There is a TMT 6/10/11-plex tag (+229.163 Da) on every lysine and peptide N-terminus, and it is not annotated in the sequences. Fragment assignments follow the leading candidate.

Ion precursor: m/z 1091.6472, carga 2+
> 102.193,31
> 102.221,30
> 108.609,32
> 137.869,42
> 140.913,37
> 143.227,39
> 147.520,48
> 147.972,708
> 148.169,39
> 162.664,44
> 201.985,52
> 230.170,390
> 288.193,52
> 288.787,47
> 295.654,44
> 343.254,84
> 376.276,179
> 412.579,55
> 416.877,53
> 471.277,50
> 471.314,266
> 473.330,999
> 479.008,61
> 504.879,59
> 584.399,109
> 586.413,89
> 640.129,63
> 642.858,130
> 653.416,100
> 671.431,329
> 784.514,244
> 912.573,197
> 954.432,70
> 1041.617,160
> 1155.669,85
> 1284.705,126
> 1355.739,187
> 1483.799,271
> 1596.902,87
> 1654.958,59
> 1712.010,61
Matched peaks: 376.276 (y1 +K) | 473.330 (y2 +P) | 586.413 (y3 +I) | 343.254 (b1 +L) | 471.314 (b2 +Q) | 584.399 (b3 +L) | 671.431 (b4 +S) | 784.514 (b5 +L) | 912.573 (b6 +Q) | 1041.617 (b7 +E) | 1155.669 (b8 +N) | 1284.705 (b9 +E) | 1355.739 (b10 +A) | 1483.799 (b11 +Q) | 653.416 (b4-H2O) | 230.170 (whole tag)
Ranked matches: {"LQLSLQENEAQIIPK": "confident"}
PTMs: only the fixed ones | Molecular formula: C92[13C]8H170N22[15N]2O29 | Calculated mass: 2181.2775 Da | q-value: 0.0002 | Protein: Nesprin-2 (SYNE2, A0A8C0PFU1) | Position in protein: 2847-2861 | Organism: Canis lupus | Order taken from the database: none

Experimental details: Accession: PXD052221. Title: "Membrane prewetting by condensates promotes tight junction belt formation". Source species: Canis lupus familiaris. Protein cleavage by trypsin. The measurements were made on Orbitrap Fusion Lumos.